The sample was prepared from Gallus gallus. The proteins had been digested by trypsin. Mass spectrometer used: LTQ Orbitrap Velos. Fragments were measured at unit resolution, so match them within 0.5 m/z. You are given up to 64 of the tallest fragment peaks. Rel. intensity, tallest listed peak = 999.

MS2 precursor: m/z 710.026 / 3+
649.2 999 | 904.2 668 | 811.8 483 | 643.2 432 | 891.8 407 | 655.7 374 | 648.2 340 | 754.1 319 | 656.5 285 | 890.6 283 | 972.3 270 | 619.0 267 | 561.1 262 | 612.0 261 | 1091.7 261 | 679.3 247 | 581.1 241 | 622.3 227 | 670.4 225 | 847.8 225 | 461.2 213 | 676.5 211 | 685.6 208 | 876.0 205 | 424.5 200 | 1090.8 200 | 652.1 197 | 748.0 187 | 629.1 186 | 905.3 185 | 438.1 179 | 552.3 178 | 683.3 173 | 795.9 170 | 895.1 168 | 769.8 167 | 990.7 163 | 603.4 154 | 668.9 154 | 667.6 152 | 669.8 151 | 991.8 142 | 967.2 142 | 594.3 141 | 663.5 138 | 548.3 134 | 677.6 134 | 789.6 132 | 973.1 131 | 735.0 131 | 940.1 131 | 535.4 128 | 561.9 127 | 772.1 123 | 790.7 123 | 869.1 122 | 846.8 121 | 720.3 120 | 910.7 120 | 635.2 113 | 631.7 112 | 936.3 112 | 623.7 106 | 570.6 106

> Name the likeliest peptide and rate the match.
#1 ALHNADC(cam)QKTVTISKPC(cam)GK, secure, 99%

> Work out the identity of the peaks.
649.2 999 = unassigned | 904.2 668 = y16^2 | 811.8 483 = y14^2 | 643.2 432 = unassigned | 891.8 407 = unassigned | 655.7 374 = unassigned | 648.2 340 = unassigned | 754.1 319 = y13^2 | 656.5 285 = unassigned | 890.6 283 = y8 | 972.3 270 = unassigned | 619.0 267 = unassigned | 561.1 262 = unassigned | 612.0 261 = unassigned | 1091.7 261 = unassigned | 679.3 247 = unassigned | 581.1 241 = unassigned | 622.3 227 = b6 | 670.4 225 = b12^2 | 847.8 225 = unassigned | 461.2 213 = y4 | 676.5 211 = y6 | 685.6 208 = unassigned | 876.0 205 = unassigned | 424.5 200 = unassigned | 1090.8 200 = unassigned | 652.1 197 = unassigned | 748.0 187 = unassigned | 629.1 186 = unassigned | 905.3 185 = unassigned | 438.1 179 = unassigned | 552.3 178 = unassigned | 683.3 173 = unassigned | 795.9 170 = unassigned | 895.1 168 = unassigned | 769.8 167 = unassigned | 990.7 163 = unassigned | 603.4 154 = unassigned | 668.9 154 = unassigned | 667.6 152 = unassigned | 669.8 151 = unassigned | 991.8 142 = unassigned | 967.2 142 = unassigned | 594.3 141 = unassigned | 663.5 138 = unassigned | 548.3 134 = unassigned | 677.6 134 = unassigned | 789.6 132 = y7 | 973.1 131 = unassigned | 735.0 131 = unassigned | 940.1 131 = unassigned | 535.4 128 = unassigned | 561.9 127 = unassigned | 772.1 123 = unassigned | 790.7 123 = unassigned | 869.1 122 = unassigned | 846.8 121 = unassigned | 720.3 120 = unassigned | 910.7 120 = unassigned | 635.2 113 = unassigned | 631.7 112 = unassigned | 936.3 112 = unassigned | 623.7 106 = unassigned | 570.6 106 = b10^2

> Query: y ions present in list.
y4, y6, y7, y8, y13, y14 and y16.

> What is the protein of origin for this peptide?
Pleiotrophin (PTN, P32760), residues 123 to 141.